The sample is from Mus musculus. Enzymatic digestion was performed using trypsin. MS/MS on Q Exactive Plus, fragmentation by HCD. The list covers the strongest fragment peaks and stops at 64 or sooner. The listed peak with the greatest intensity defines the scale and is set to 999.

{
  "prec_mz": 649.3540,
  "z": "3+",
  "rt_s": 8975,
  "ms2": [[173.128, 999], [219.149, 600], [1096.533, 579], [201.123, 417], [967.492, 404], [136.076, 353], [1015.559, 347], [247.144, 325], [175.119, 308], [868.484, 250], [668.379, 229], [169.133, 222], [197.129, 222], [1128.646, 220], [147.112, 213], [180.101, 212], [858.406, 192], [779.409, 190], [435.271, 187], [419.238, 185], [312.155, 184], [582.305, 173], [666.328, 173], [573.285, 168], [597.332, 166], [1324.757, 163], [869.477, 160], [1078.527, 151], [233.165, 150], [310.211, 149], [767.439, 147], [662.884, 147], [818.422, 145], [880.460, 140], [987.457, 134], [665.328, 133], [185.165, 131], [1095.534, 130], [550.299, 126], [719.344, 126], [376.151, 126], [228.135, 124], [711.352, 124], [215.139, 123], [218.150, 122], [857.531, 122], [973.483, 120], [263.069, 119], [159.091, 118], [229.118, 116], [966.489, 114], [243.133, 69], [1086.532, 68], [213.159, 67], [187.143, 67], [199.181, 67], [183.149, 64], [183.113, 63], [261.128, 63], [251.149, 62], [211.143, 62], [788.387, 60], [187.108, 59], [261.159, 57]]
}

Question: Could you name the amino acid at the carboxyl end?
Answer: Lysine, K.

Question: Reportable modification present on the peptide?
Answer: Yes. To be listed: oxidation on M4.

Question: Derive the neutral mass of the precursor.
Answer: The expression (m/z − 1.00728) × 3 evaluates to 1945.040 Da.

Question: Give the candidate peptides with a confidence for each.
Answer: VFLM[+15.9949]DPVIFTVAHLEAK [99%]

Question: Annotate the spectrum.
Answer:
147.112,y1+
218.150,y2+
597.332,y5+
668.379,y6+
767.439,y7+
868.484,y8+
1015.559,y9+
1128.646,y10+
1324.757,y12+
662.884,y12++
247.144,b2+
719.344,b6+
818.422,b7+
201.123,y2-NH3+
219.149,a2+
310.211,internal PVI
312.155,internal DPV
376.151,internal LM[+15.9949]D

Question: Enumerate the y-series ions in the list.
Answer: y1, y2, y5, y6, y7, y8, y9, y10 and y12.

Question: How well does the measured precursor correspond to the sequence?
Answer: By calculation the m/z is 649.3534, which means an error of +1.0 ppm.

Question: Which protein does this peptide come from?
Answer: Adhesion G protein-coupled receptor L1 (Adgrl1, Q80TR1), residues 773 to 789.

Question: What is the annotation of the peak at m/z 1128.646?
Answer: The ion observed at m/z 1128.646 is y10+. It represents the last 10 residues (IFTVAHLEAK), charge 1+.